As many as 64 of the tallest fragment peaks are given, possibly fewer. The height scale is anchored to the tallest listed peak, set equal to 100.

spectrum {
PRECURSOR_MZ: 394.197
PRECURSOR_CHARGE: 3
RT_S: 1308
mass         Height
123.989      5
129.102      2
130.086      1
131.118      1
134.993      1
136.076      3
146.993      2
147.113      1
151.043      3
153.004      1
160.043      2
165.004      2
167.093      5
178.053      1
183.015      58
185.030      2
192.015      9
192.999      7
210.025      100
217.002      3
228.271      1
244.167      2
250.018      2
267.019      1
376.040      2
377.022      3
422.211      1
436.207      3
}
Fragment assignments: [(147.113, "y1"), (436.207, "b6²⁺"), (129.102, "y1-H2O"), (130.086, "y1-NH3"), (167.093, "a1"), (136.076, "imm. Y")]
Best candidate: H[Carbamidomethyl]IDRYEYK, 15%; [Carbamidomethyl]-HIDRYEYK, 15%
The site of the modification is ambiguous.

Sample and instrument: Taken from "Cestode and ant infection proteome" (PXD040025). The sample was sourced from Temnothorax nylanderi. Haemolymph in ammonium bicarbonate, reduced (DTT), alkylated (iodoacetamide), LysC/trypsin digested, C18 StageTip; nanoLC 50 cm C18, 90 min gradient, Orbitrap Exploris 480 Top20 DDA with HCD. Protein cleavage by trypsin. Fragmentation was done with HCD.